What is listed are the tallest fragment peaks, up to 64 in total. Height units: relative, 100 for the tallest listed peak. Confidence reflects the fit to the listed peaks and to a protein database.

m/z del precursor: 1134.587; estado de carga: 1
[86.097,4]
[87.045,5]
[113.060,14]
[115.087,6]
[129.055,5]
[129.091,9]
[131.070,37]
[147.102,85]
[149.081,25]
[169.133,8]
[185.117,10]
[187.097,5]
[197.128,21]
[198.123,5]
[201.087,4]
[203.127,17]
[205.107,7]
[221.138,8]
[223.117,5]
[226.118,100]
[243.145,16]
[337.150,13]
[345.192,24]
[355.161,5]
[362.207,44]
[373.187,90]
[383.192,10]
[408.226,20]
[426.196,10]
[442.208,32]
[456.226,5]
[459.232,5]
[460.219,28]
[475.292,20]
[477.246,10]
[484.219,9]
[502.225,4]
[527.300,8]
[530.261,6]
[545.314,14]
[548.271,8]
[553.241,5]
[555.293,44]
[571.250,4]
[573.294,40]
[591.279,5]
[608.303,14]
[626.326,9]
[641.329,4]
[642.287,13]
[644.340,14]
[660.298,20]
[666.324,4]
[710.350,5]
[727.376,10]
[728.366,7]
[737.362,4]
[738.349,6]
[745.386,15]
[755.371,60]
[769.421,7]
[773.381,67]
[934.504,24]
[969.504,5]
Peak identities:
- y3, 362.207
- y4, 475.292
- y8, 934.504
- b2, 201.087
- b4, 426.196
- b6, 660.298
- b7, 773.381
- b9, 969.504
- b6-H2O, 642.287
- b7-H2O, 755.371
- a7, 745.386
- internal EPQ-H2O, 337.150
- internal EPQ, 355.161
- internal PQF, 373.187
- internal PQFS, 460.219
- immonium L/I, 86.097
Proposed sequence: AEPQFSLPVF (very strong, 99%)
Mods: none
Theoretical neutral mass: 1133.5757 Da
Share of listed intensity explained: 37%
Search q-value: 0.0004
Source protein: eEF1A lysine and N-terminal methyltransferase (METTL13, Q8N6R0)
Order not shown by the fragments: A1-E2, P3-Q4, F5-S6, P8-V9

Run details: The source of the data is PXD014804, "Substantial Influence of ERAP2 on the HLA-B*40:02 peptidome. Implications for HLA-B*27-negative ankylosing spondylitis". The sample was taken from Homo sapiens. Conditions of this sample: strain: HMy2.C1R transfected with HLA-B*40:02; material: B lymphoblastoid cells; extract: HLA class I-bound peptides (W6/32 immunoaffinity, acid elution). Enzyme: none (no digestion step). The instrument in this experiment was Q Exactive; ions were fragmented by HCD.